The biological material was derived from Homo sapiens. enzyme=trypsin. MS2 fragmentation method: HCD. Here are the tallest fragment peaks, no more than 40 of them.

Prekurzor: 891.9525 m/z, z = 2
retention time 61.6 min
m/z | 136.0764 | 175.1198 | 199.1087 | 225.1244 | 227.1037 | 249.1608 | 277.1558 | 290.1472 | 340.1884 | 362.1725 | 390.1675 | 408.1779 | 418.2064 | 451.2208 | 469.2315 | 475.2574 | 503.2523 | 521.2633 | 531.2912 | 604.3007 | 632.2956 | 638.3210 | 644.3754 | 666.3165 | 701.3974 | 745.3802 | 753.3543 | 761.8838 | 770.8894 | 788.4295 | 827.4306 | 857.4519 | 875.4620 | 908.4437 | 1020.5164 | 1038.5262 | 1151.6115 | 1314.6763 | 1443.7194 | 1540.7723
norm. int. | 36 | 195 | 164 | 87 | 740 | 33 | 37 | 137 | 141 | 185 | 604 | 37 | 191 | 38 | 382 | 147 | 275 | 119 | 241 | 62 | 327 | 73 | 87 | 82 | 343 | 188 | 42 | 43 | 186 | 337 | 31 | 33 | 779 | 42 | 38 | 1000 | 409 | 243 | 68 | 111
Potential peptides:
1. [+42.0106]-SLPEYLYSSGLLQDR | 99%
Molecular formula: C80H123N19O27
Calculated mass: 1781.8836 Da
Explained intensity: 93%
Protein: Acyl-coenzyme A thioesterase MBLAC2 (MBLAC2, Q68D91)
Protein positions: 52-66
Protein's organism: Homo sapiens
Residues the ladder does not order: none
Annotation: 136.0764 imm Y, 175.1198 y1, 199.1087 internal PE-CO, 225.1244 b2-H2O, 227.1037 internal PE, 249.1608 internal YL-CO, 277.1558 internal YL, 290.1472 y2, 340.1884 b3, 390.1675 internal PEY, 418.2064 y3, 451.2208 b4-H2O, 469.2315 b4, 503.2523 internal LPEY, 531.2912 y4, 604.3007 a5, 632.2956 b5, 644.3754 y5, 666.3165 internal PEYLY, 701.3974 y6, 745.3802 b6, 753.3543 internal PEYLYS, 761.8838 y13-H2O²⁺, 770.8894 y13²⁺, 788.4295 y7, 827.4306 y14²⁺, 857.4519 y8-H2O, 875.4620 y8, 908.4437 b7, 1020.5164 y9-H2O, 1038.5262 y9, 1151.6115 y10, 1314.6763 y11, 1443.7194 y12, 1540.7723 y13